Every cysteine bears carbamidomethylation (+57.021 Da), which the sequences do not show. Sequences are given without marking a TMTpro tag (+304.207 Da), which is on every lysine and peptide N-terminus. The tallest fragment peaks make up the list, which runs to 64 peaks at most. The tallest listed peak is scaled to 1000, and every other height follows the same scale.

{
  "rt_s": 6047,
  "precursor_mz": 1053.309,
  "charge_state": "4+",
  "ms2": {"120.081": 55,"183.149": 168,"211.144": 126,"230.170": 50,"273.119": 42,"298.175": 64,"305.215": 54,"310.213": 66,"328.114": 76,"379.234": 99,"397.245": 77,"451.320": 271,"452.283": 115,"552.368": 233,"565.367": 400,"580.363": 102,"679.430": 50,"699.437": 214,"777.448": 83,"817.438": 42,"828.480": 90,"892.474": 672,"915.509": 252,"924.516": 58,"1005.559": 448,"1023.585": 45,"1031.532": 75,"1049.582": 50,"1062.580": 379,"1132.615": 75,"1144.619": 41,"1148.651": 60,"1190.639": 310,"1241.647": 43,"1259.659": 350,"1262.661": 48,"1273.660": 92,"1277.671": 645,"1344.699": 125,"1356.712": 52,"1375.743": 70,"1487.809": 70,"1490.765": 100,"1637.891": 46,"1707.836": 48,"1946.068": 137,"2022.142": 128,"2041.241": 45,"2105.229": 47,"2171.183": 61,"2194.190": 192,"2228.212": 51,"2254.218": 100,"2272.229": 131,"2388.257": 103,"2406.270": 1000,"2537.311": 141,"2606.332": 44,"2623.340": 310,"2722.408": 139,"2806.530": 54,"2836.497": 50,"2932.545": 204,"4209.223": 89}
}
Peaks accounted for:
- 451.320: y1 +K
- 552.368: y2 +T
- 699.437: y3 +F
- 828.480: y4 +E
- 915.509: y5 +S
- 1262.661: y8 +EAF
- 1375.743: y9 +L
- 1490.765: y10 +D
- 2022.142: y12 +KV
- 2194.190: y14 +GD
- 2406.270: y16 +PD
- 2537.311: y17 +M
- 2836.497: y20 +IVS
- 452.283: b1 +F
- 565.367: b2 +L
- 777.448: b4 +PD
- 892.474: b5 +D
- 1005.559: b6 +I
- 1062.580: b7 +G
- 1190.639: b8 +Q
- 1277.671: b9 +S
- 1487.809: b11 +PI
- 2388.257: y16-H2O
- 2606.332: y18-H2O
- 1259.659: b9-H2O
- 1356.712: b10-H2O
- 183.149: int(LP-CO)
- 211.144: int(LP)
- 273.119: int(GQS)
- 298.175: int(SPI)
- 310.213: int(PIV)
- 328.114: int(PDD)
- 397.245: int(SPIV)
- 817.438: int(PDGDK)
- 120.081: imm F
- 305.215: tag ion
Leading candidate: FLPDDIGQSPIVSMPDGDKVDLEAFSEFTK
Estimated confidence: near certain, 99%
PTMs: only the fixed ones; Monoisotopic mass: 4209.2013 Da; Matched intensity: 75%; Backbone bonds with an ion: 22 of 29; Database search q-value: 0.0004; Protein: Thyroid hormone receptor alpha (Thra, P63059); Species: Rattus norvegicus; Precursor neutral mass: 4209.207 Da

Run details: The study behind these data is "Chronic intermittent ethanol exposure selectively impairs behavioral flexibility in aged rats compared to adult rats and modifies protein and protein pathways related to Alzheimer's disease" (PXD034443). Origin (species): Rattus norvegicus. Experimental condition: material: hippocampus; time: aged (70 weeks old at start); tmt mix: ethanol gavage and water gavage rats; fraction: 2. Digestion protease: trypsin. Instrument of acquisition: Q Exactive HF.